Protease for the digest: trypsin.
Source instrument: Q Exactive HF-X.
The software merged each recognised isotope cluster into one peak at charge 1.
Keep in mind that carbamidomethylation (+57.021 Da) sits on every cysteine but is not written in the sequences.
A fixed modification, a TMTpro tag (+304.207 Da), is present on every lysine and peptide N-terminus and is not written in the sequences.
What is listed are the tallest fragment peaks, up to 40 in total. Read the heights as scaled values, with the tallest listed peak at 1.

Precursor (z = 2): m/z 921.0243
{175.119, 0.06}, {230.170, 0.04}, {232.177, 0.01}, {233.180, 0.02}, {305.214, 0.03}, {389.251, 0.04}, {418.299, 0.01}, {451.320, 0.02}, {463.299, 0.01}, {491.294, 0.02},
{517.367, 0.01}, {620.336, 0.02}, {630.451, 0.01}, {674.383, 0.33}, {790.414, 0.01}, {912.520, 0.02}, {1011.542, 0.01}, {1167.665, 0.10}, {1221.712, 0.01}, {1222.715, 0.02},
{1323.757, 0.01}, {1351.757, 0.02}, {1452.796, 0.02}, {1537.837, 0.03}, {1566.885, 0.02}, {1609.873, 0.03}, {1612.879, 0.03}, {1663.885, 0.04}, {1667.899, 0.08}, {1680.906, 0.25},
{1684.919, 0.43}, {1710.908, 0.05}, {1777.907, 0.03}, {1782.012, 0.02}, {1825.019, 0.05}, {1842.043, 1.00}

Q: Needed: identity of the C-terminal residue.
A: The residue is arginine (R).

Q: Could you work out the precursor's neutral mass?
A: 1840.034 Da, calculated as (m/z − 1.00728) × 2.

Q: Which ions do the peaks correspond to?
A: 175.12 (y1), 389.25 (y3), 674.38 (y6), 1221.71 (y8), 491.29 (b1), 620.34 (b2), 1167.67 (b4), 1323.76 (b6), 1452.80 (b7), 463.30 (a1), 912.52 (precursor-NH3^2), 305.21 (tag ion)

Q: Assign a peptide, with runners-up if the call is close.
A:
* WEKDGVELTR 0.99

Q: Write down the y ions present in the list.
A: y1, y3, y6 and y8.

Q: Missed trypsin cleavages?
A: 1, on the C-terminal side of K3.

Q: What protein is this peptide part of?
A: Myosin-binding protein C, cardiac-type-like (LOC103067958, A0A9F2R9T7), residues 494 to 503.

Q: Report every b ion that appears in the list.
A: b1, b2, b4, b6 and b7.